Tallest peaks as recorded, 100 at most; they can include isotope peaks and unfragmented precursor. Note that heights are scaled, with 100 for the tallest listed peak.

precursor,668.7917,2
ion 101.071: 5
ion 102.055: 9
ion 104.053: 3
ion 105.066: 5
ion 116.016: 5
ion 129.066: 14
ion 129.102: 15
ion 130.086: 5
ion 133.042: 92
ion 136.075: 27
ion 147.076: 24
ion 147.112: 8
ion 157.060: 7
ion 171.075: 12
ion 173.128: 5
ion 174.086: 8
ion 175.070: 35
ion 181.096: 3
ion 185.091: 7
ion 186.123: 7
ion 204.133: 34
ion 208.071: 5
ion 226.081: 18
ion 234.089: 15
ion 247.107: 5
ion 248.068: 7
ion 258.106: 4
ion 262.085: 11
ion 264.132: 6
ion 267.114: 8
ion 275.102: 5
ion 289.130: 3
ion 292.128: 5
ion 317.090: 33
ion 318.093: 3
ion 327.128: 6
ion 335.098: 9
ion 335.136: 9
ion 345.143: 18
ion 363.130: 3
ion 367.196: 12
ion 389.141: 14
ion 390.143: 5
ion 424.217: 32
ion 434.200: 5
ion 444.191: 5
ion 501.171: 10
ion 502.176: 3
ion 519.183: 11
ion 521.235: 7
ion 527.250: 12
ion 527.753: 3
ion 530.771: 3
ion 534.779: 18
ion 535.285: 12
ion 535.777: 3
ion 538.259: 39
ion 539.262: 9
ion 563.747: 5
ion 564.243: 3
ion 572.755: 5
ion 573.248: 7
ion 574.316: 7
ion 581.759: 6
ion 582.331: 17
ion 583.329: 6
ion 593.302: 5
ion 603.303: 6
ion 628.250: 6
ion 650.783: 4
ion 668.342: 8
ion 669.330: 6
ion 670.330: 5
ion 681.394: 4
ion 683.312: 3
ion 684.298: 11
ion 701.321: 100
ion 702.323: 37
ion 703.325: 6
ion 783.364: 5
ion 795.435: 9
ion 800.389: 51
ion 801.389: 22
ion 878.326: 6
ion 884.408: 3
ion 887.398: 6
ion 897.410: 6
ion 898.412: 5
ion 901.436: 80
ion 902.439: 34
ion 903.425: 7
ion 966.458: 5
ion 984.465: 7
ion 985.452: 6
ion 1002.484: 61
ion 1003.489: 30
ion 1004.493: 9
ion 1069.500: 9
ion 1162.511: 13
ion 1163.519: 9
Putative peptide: SSC(cam)TTVYNGYGK
Reliability: 0.99
Molecular formula: C56H85N15O21S; Protein match: Fibronectin type III domain-containing protein 3B (FNDC3B, Q53EP0); Residues: 216-227; Stretches of unproven order: none
Peak identities: 129.102 y1-H2O, 130.086 y1-NH3, 133.042 imm. C(cam), 136.075 imm. Y, 147.076 a2, 147.112 y1, 157.060 b2-H2O, 175.070 b2, 186.123 y2-H2O, 204.133 y2, 234.089 internal C(cam)T-CO, 248.068 internal SC(cam), 262.085 internal C(cam)T, 317.090 b3-H2O, 318.093 b3-H2O iso1, 335.098 b3, 335.136 internal YNG, 363.130 internal C(cam)TT, 367.196 y3, 424.217 y4, 434.200 internal VYNG, 519.183 b5-H2O, 521.235 y5-NH3, 538.259 y5, 539.262 y5 iso1, 572.755 y10-H2O++, 573.248 y10-NH3++, 581.759 y10++, 684.298 y6-NH3, 701.321 y6, 702.323 y6 iso1, 703.325 y6 iso2, 783.364 y7-NH3, 800.389 y7, 801.389 y7 iso1, 884.408 y8-NH3, 901.436 y8, 902.439 y8 iso1, 984.465 y9-H2O, 985.452 y9-NH3, 1002.484 y9, 1003.489 y9 iso1, 1004.493 y9 iso2, 1162.511 y10, 1163.519 y10 iso1

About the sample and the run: The material is from Homo sapiens. The sample: material: cultured cells; method: SILAC triplex (light, medium, heavy), Q Exactive HCD DDA; mixed cell types: embryonic stem cells, embryonic stem cell-derived MSC, bone marrow-derived MSC; extract: chromatin-bound protein fraction; fraction: 11. Cleavage enzyme: trypsin. Fragmentation: HCD.